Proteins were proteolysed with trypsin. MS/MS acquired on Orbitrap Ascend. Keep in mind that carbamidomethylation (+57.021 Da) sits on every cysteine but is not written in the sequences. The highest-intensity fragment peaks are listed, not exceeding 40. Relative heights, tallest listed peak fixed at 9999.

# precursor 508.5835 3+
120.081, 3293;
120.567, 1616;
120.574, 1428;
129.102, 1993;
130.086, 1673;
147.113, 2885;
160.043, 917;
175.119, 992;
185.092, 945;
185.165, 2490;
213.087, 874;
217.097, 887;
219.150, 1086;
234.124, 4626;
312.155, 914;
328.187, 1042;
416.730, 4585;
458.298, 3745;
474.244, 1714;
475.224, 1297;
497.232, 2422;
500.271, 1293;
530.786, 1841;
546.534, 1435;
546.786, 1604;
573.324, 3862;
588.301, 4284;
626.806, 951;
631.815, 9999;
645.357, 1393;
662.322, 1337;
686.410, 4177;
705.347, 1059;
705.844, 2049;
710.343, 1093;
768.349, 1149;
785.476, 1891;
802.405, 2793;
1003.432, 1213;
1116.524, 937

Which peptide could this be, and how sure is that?
  NFSDIDTREDAIK (99%)

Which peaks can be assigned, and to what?
147.113 = y1, 416.730 = y7++, 474.244 = y8++, 530.786 = y9++, 588.301 = y10++, 631.815 = y11++, 705.347 = y12++, 475.224 = b8++, 129.102 = y1-H2O, 130.086 = y1-NH3, 234.124 = a2, 120.081 = imm(F)

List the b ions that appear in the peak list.
b8.